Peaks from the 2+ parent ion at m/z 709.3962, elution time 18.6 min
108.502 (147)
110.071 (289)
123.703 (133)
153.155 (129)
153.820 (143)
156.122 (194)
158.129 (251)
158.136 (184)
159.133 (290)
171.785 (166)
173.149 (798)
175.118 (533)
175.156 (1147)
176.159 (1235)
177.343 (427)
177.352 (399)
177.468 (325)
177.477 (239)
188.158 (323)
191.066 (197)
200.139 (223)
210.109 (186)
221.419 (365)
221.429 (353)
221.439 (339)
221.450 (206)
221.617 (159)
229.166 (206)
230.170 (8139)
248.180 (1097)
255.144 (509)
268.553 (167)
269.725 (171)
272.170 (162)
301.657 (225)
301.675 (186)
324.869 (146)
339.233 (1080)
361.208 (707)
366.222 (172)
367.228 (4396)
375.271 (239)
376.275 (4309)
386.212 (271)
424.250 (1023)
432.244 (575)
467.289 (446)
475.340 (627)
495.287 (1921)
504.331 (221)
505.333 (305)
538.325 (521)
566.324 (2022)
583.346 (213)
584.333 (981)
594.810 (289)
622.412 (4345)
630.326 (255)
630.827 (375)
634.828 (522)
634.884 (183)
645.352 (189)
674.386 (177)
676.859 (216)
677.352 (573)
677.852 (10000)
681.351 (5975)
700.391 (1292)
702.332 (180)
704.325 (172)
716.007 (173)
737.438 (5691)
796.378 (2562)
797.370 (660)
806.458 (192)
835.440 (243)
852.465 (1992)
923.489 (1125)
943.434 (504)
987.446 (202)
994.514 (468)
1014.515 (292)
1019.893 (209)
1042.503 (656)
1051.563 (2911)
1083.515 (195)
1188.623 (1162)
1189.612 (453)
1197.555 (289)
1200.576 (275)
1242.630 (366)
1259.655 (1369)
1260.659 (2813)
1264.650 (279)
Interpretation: [+229.1629]-HGAAN[+0.9840]DFVK[+229.1629]
Chance of being right: 0.99
PTMs: a TMT 6/10/11-plex tag on the N-terminus, deamidation on N5 and a TMT 6/10/11-plex tag on K9; Molecular formula: C58[13C]8H102N14[15N]2O18; Calculated mass: 1416.7767 Da; Precursor error: +0.8 ppm; Bonds covered: 8 of 8; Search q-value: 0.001; Organism: Oceanidesulfovibrio marinus
Ion assignments: 110.071 is Imm-H, 230.170 is intact tag, 339.233 is a1, 367.228 is b1, 376.275 is y1, 424.250 is b2, 467.289 is a3, 475.340 is y2, 495.287 is b3, 566.324 is b4, 622.412 is y3, 681.351 is b5, 700.391 is precursor-18^2+, 737.438 is y4, 796.378 is b6, 835.440 is y5-17, 852.465 is y5, 1051.563 is y8

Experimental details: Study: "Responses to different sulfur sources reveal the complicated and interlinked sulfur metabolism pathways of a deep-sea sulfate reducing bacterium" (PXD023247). Sample: Oceanidesulfovibrio marinus. Recorded for this sample: run type: fraction series; strain: CS1; material: cells. The peptides result from digestion with trypsin. Instrument = Q Exactive Plus; fragmentation = HCD.